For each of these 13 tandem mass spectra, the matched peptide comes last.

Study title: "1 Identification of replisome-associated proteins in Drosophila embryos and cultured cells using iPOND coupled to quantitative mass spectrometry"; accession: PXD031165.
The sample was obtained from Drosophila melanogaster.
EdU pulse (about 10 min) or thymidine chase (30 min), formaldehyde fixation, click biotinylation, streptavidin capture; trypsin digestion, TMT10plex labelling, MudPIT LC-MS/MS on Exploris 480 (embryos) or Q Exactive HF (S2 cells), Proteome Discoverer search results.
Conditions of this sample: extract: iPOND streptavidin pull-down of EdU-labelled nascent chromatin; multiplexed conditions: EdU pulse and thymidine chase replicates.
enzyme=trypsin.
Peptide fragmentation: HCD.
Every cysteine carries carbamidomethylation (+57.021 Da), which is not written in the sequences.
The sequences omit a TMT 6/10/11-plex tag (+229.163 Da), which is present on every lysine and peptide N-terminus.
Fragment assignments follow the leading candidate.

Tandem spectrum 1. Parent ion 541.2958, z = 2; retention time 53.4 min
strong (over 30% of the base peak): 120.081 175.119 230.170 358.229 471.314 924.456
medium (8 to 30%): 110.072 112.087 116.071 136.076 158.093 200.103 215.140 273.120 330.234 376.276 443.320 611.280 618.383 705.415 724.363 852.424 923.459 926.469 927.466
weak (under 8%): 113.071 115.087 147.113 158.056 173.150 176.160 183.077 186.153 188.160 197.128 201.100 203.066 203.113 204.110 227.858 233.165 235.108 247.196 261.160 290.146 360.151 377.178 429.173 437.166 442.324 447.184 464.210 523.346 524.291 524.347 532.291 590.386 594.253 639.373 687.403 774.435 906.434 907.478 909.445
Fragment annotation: 175.12 (y1); 290.15 (y2); 377.18 (y3); 464.21 (y4); 611.28 (y5); 724.36 (y6); 358.23 (b1); 471.31 (b2); 618.38 (b3); 705.42 (b4); 907.48 (b6); 158.09 (y1-NH3); 273.12 (y2-NH3); 360.15 (y3-NH3); 447.18 (y4-NH3); 594.25 (y5-NH3); 687.40 (b4-H2O); 774.44 (b5-H2O); 330.23 (a1); 443.32 (a2); 590.39 (a3); 532.29 (p-H2O 2+); 203.07 (internal SD); 233.17 (internal IF-CO); 235.11 (internal FS); 261.16 (internal IF); 437.17 (internal FSSD); 112.09 (immonium R-NH3); 120.08 (immonium F); 230.17 (tag ion)
Top hit: QIFSSDR [99%]
Modifications: only the fixed ones
Elemental formula: C44[13C]4H77N12[15N]O15
Precursor mass error: +0.4 ppm
Matched intensity: 63%
Bond coverage: 6 of 6
Protein match: Lon protease homolog, mitochondrial (Lon, Q7KUT2)

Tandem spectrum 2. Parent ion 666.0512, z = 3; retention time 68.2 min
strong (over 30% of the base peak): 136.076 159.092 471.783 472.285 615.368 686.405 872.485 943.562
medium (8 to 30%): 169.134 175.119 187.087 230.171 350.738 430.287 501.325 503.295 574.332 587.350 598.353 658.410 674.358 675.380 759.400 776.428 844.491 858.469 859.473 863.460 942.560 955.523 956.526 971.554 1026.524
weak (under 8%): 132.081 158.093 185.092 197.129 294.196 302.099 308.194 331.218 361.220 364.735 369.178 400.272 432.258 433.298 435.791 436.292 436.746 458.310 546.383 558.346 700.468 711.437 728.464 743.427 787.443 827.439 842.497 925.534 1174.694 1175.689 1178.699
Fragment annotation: 175.12 (y1); 458.31 (y4); 587.35 (y5); 759.40 (y7); 858.47 (y8); 955.52 (y9); 308.19 (b4 2+); 728.46 (b5); 364.74 (b5 2+); 942.56 (b7); 471.78 (b7 2+); 158.09 (y1-NH3); 598.35 (b4-NH3); 711.44 (b5-NH3); 925.53 (b7-NH3); 700.47 (a5); 302.10 (internal GDE); 369.18 (internal PVGD); 230.17 (tag ion); 472.29 (b7 2+ M+1); 859.47 (y8 M+1); 943.56 (b7 M+1)
Top hit: RTGAIVDVPVGDELLGR [99%]
Modifications: only the fixed ones
Elemental formula: C84[13C]4H151N24[15N]O27
Precursor mass error: +0.1 ppm
Matched intensity: 34%
Bond coverage: 9 of 16
Protein match: ATP synthase subunit alpha, mitochondrial (blw, P35381)

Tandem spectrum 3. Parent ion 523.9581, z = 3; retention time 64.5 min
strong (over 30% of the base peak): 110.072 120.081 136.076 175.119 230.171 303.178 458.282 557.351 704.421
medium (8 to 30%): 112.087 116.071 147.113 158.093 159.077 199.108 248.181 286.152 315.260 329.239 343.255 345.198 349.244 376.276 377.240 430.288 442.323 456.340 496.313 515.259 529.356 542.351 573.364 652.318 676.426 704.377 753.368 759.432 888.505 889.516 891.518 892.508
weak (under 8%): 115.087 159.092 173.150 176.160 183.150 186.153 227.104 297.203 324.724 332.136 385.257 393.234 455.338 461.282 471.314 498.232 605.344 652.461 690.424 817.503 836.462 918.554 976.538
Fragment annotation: 175.12 (y1); 303.18 (y2); 515.26 (y4); 652.32 (y5); 753.37 (y6); 345.20 (b1); 458.28 (b2); 557.35 (b3); 704.42 (b4); 817.50 (b5); 918.55 (b6); 158.09 (y1-NH3); 286.15 (y2-NH3); 498.23 (y4-NH3); 430.29 (a2); 529.36 (a3); 676.43 (a4); 110.07 (immonium H); 112.09 (immonium R-NH3); 120.08 (immonium F); 230.17 (tag ion)
Top hit: DLVFITHPDQR [99%]
Modifications: only the fixed ones
Elemental formula: C68[13C]4H113N18[15N]O20
Precursor mass error: +0.7 ppm
Matched intensity: 58%
Bond coverage: 9 of 10
Protein match: Eukaryotic translation elongation factor 2 (eEF2, P13060)

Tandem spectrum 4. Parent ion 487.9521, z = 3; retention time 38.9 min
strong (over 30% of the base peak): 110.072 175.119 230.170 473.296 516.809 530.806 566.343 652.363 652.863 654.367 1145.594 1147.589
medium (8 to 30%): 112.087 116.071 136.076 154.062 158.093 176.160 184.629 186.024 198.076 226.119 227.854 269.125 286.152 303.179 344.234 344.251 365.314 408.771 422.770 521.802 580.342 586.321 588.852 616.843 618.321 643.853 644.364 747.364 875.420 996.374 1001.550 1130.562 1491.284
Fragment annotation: 175.12 (y1); 303.18 (y2); 618.32 (y5); 747.36 (y6); 875.42 (y7); 422.77 (b3 2+); 530.81 (b5 2+); 580.34 (b6 2+); 644.36 (b7 2+); 158.09 (y1-NH3); 286.15 (y2-NH3); 521.80 (b5-H2O 2+); 112.09 (immonium R-NH3); 230.17 (tag ion)
Top hit: KQEESVQR [99%]
Modifications: only the fixed ones
Elemental formula: C56[13C]8H110N16[15N]2O20
Precursor mass error: -0.6 ppm
Matched intensity: 36%
Bond coverage: 6 of 7
Protein match: ATPase family AAA domain-containing protein 3A homolog (bor, Q9VEX6)

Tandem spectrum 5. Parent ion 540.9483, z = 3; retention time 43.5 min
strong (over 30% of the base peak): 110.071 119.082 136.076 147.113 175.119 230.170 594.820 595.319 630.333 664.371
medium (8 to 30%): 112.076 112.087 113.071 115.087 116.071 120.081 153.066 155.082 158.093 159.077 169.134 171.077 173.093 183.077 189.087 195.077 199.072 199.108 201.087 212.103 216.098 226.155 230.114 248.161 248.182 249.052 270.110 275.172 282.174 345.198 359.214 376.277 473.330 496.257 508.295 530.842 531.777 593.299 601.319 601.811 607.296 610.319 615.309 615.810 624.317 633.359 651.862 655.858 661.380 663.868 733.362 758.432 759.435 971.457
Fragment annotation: 175.12 (y1); 630.33 (y6); 971.46 (y9); 275.17 (b2 2+); 496.26 (b6 2+); 531.78 (b7 2+); 624.32 (b9 2+); 158.09 (y1-NH3); 633.36 (b3-NH3); 615.31 (b9-H2O 2+); 112.09 (immonium R-NH3); 136.08 (immonium Y); 230.17 (tag ion)
Top hit: YRTPEDAANAQR [99%]
Modifications: only the fixed ones
Elemental formula: C65[13C]4H110N21[15N]O23
Precursor mass error: +0.7 ppm
Matched intensity: 25%
Bond coverage: 6 of 11

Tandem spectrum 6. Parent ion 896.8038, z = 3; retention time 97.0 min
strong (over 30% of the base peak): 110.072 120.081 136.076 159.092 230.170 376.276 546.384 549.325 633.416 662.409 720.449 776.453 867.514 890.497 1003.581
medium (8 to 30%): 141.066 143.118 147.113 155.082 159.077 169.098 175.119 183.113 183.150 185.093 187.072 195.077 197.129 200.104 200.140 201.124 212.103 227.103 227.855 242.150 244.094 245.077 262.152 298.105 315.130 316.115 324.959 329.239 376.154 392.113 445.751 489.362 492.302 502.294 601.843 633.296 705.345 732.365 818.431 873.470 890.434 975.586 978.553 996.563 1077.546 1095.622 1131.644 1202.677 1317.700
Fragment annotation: 376.28 (y1); 489.36 (y2); 546.38 (y3); 633.42 (y4); 720.45 (y5); 867.51 (y6); 996.56 (y7); 1095.62 (y8); 329.24 (b1); 492.30 (b2); 549.33 (b3); 662.41 (b4); 776.45 (b5); 890.50 (b6); 1003.58 (b7); 1131.64 (b8); 1202.68 (b9); 1317.70 (b10); 978.55 (y7-H2O); 873.47 (b6-NH3); 975.59 (a7); 159.08 (internal AD-CO); 187.07 (internal AD); 200.10 (internal QA); 242.15 (internal IQ); 245.08 (internal DE); 298.11 (internal ADE-H2O); 315.13 (internal QAD); 316.12 (internal ADE); 376.15 (internal EM[Oxidation]V); 392.11 (internal DEM[Oxidation]); 120.08 (immonium F); 136.08 (immonium Y); 230.17 (tag ion)
Top hit: VYGLNNIQADEM[Oxidation]VEFSSGLK [99%]
Modifications: oxidation on M12
Elemental formula: C113[13C]8H192N26[15N]2O38S
Precursor mass error: +0.5 ppm
Matched intensity: 69%
Bond coverage: 18 of 19
Protein match: ATP synthase subunit alpha, mitochondrial (blw, P35381)

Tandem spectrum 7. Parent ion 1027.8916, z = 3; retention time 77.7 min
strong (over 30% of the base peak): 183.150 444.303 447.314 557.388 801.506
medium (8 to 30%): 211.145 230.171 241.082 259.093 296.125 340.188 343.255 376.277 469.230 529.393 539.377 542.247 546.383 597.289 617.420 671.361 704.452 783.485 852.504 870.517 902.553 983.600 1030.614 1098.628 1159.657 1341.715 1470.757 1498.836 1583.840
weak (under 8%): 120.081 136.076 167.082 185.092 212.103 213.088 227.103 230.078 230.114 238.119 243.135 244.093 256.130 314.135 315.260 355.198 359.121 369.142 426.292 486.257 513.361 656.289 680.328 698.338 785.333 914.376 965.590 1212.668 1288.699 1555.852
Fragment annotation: 376.28 (y1); 447.31 (y2); 546.38 (y3); 617.42 (y4); 704.45 (y5); 801.51 (y6); 902.55 (y7); 1030.61 (y8); 1159.66 (y9); 1288.70 (y10); 1498.84 (y12); 343.26 (b1); 444.30 (b2); 557.39 (b3); 783.49 (b5); 870.52 (b6); 983.60 (b7); 1098.63 (b8); 1212.67 (b9); 1341.72 (b10); 1470.76 (b11); 1583.84 (b12); 426.29 (b2-H2O); 539.38 (b3-H2O); 852.50 (b6-H2O); 965.59 (b7-H2O); 315.26 (a1); 529.39 (a3); 1555.85 (a12); 167.08 (internal PS-H2O); 183.15 (internal IP-CO); 185.09 (internal PS); 211.15 (internal IP); 212.10 (internal QT-H2O); 227.10 (internal PE); 230.08 (internal DN); 230.11 (internal QT); 238.12 (internal PSA-H2O); 241.08 (internal EE-H2O); 243.14 (internal EL); 244.09 (internal NE); 256.13 (internal PSA); 259.09 (internal EE); 296.13 (internal PES-H2O); 314.14 (internal PES); 340.19 (internal IPE); 355.20 (internal PSAV); 359.12 (internal DNE); 469.23 (internal EELP); 542.25 (internal PESID); 597.29 (internal PLEEQ); 656.29 (internal PESIDN); 698.34 (internal PLEEQT); 230.17 (tag ion)
Top hit: ITIPESIDNEELPLEEQTPSAVAK [99%]
Modifications: only the fixed ones
Elemental formula: C130[13C]8H227N29[15N]2O47
Precursor mass error: -0.2 ppm
Matched intensity: 93%
Bond coverage: 21 of 23

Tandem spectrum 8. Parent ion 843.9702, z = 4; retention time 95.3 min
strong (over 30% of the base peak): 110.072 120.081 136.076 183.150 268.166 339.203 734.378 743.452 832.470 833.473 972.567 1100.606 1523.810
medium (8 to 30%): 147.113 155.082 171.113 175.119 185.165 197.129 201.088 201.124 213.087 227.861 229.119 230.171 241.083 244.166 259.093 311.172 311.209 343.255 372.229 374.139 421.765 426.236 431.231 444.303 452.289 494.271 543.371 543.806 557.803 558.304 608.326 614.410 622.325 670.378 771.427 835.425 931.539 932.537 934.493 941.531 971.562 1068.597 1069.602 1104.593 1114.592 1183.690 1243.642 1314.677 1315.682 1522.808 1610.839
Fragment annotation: 175.12 (y1); 832.47 (y7); 931.54 (y8); 1068.60 (y9); 1522.81 (y13); 343.26 (b1); 444.30 (b2); 543.37 (b3); 614.41 (b4); 743.45 (b5); 971.56 (b7); 1100.61 (b8); 268.17 (internal PIG); 339.20 (internal PIGA); 431.23 (internal PGIY); 452.29 (internal PIGAL); 110.07 (immonium H); 136.08 (immonium Y); 230.17 (tag ion); 833.47 (y7 M+1)
Top hit: ITVAEVEEIVPIGALSPDEIHVPGIYINR [90%]
Modifications: only the fixed ones
Elemental formula: C151[13C]4H251N36[15N]O46
Precursor mass error: -0.8 ppm
Matched intensity: 49%
Bond coverage: 12 of 28

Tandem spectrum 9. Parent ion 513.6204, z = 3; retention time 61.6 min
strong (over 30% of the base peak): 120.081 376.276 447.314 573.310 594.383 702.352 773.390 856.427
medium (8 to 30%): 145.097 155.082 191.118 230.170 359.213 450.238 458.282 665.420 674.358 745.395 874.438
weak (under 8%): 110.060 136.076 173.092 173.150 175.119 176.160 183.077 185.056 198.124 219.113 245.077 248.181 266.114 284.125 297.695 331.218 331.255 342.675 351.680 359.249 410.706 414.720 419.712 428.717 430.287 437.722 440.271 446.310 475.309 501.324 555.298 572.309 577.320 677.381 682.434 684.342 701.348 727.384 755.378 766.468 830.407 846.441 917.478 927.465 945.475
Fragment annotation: 376.28 (y1); 447.31 (y2); 594.38 (y3); 297.70 (y3 2+); 665.42 (y4); 766.47 (y5); 359.21 (b1); 458.28 (b2); 573.31 (b3); 702.35 (b4); 773.39 (b5); 874.44 (b6); 945.48 (b7); 359.25 (y1-NH3); 440.27 (b2-H2O); 555.30 (b3-H2O); 684.34 (b4-H2O); 755.38 (b5-H2O); 856.43 (b6-H2O); 927.47 (b7-H2O); 331.22 (a1); 430.29 (a2); 674.36 (a4); 745.40 (a5); 846.44 (a6); 917.48 (a7); 145.10 (internal AT-CO); 155.08 (internal AT-H2O); 173.09 (internal AT); 191.12 (internal AF-CO); 219.11 (internal AF); 245.08 (internal DE); 120.08 (immonium F); 230.17 (tag ion)
Top hit: EVDEATAFAK [99%]
Modifications: only the fixed ones
Elemental formula: C63[13C]8H113N13[15N]2O22
Precursor mass error: +0.0 ppm
Matched intensity: 91%
Bond coverage: 9 of 9
Protein match: Pyruvate dehydrogenase E1 component subunit alpha (Pdha1, Q7KVX1)

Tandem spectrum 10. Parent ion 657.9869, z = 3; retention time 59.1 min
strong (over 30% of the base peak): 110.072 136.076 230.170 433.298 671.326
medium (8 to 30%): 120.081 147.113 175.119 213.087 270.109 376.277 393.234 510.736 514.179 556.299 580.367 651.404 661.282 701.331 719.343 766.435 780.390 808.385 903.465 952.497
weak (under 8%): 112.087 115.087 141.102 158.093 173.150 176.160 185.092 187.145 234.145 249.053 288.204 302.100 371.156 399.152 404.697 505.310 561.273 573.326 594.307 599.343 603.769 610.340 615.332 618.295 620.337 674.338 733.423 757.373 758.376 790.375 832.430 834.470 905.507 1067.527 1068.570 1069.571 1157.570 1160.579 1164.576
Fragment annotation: 376.28 (y1); 433.30 (y2); 580.37 (y3); 651.40 (y4); 766.44 (y5); 952.50 (y7); 1067.53 (y8); 1164.58 (y9); 393.23 (b1); 556.30 (b2); 671.33 (b3); 808.39 (b4); 404.70 (b4 2+); 510.74 (b6 2+); 603.77 (b8 2+); 661.28 (b9 2+); 780.39 (a4); 185.09 (internal PD-CO); 213.09 (internal PD); 270.11 (internal PDG); 302.10 (internal DGE); 399.15 (internal PDGE); 514.18 (internal PDGED); 110.07 (immonium H); 120.08 (immonium F); 136.08 (immonium Y); 230.17 (tag ion)
Top hit: YYDHPDGEDAFGK [99%]
Modifications: only the fixed ones
Elemental formula: C84[13C]8H128N18[15N]2O28
Precursor mass error: -1.4 ppm
Matched intensity: 69%
Bond coverage: 11 of 12
Protein match: NADH dehydrogenase [ubiquinone] 1 alpha subcomplex subunit 11 (ND-B14.7, Q7JYH3)

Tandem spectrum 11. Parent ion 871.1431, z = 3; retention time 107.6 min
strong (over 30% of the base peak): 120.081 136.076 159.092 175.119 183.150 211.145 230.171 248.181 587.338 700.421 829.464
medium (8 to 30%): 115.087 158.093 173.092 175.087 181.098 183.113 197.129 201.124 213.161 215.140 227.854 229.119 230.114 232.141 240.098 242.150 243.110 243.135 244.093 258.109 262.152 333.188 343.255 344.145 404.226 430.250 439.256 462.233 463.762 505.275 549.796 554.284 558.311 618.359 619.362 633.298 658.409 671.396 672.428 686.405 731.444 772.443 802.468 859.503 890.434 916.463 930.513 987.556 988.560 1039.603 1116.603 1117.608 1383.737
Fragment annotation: 175.12 (y1); 232.14 (y2); 333.19 (y3); 404.23 (y4); 505.28 (y5); 618.36 (y6); 731.44 (y7); 859.50 (y8); 987.56 (y9); 1116.60 (y10); 587.34 (b4); 700.42 (b5); 829.46 (b6); 1039.60 (b8); 158.09 (y1-NH3); 549.80 (y10-H2O 2+); 672.43 (a5); 230.11 (internal ATG); 344.15 (internal LDD); 439.26 (internal PLLD); 554.28 (internal PLLDD); 230.17 (tag ion)
Top hit: AQTGLEPLLDDIEQQILTATGR [99%]
Modifications: only the fixed ones
Elemental formula: C110[13C]4H192N29[15N]O39
Precursor mass error: +0.3 ppm
Matched intensity: 39%
Bond coverage: 14 of 21

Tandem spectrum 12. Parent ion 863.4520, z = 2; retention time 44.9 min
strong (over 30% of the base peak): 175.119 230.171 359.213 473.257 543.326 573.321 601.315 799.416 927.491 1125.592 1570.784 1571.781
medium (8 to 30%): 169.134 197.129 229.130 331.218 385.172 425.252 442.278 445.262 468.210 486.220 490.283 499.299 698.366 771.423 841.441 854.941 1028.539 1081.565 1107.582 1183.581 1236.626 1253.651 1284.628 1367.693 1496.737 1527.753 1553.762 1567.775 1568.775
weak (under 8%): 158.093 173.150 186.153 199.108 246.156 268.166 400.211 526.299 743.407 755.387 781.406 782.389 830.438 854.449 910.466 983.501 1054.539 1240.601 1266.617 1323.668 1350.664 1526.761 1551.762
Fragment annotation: 175.12 (y1); 246.16 (y2); 442.28 (y4); 543.33 (y5); 743.41 (y7); 830.44 (y8); 927.49 (y9); 1028.54 (y10); 1125.59 (y11); 1253.65 (y12); 1367.69 (y13); 359.21 (b1); 473.26 (b2); 601.32 (b3); 698.37 (b4); 799.42 (b5); 983.50 (b7); 1054.54 (b8); 1183.58 (b9); 1284.63 (b10); 158.09 (y1-NH3); 229.13 (y2-NH3); 425.25 (y4-NH3); 526.30 (y5-NH3); 910.47 (y9-NH3); 1107.58 (y11-H2O); 1236.63 (y12-NH3); 1350.66 (y13-NH3); 781.41 (b5-H2O); 782.39 (b5-NH3); 1266.62 (b10-H2O); 331.22 (a1); 445.26 (a2); 573.32 (a3); 771.42 (a5); 854.45 (p-H2O 2+); 854.94 (p-NH3 2+); 169.13 (internal PV-CO); 197.13 (internal PV); 199.11 (internal PT); 268.17 (internal PVA); 385.17 (internal PSAE); 486.22 (internal PSAET); 230.17 (tag ion)
Top hit: ENQPTPSAETPVAR [99%]
Modifications: only the fixed ones
Elemental formula: C70[13C]4H121N20[15N]O26
Precursor mass error: -0.1 ppm
Matched intensity: 76%
Bond coverage: 12 of 13

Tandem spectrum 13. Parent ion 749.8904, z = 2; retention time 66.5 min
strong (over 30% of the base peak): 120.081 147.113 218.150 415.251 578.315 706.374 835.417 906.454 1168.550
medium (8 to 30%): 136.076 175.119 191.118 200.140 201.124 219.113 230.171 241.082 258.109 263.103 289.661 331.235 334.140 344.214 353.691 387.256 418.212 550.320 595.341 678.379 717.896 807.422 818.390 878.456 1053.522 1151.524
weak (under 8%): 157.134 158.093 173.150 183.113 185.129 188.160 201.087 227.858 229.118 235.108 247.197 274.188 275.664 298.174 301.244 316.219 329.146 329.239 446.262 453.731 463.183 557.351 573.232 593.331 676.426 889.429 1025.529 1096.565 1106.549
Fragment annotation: 175.12 (y1); 274.19 (y2); 329.24 (b1); 557.35 (b3); 1096.57 (b8); 158.09 (y1-NH3); 1106.55 (y10-CH4SO); 301.24 (a1); 717.90 (p-CH4SO 2+); 120.08 (immonium F); 230.17 (tag ion)
Top hit: VIDFAM[Oxidation]SSEVR [90%]
Modifications: oxidation on M6
Elemental formula: C62[13C]4H108N15[15N]O21S
Precursor mass error: -2.5 ppm
Matched intensity: 12%
Bond coverage: 5 of 10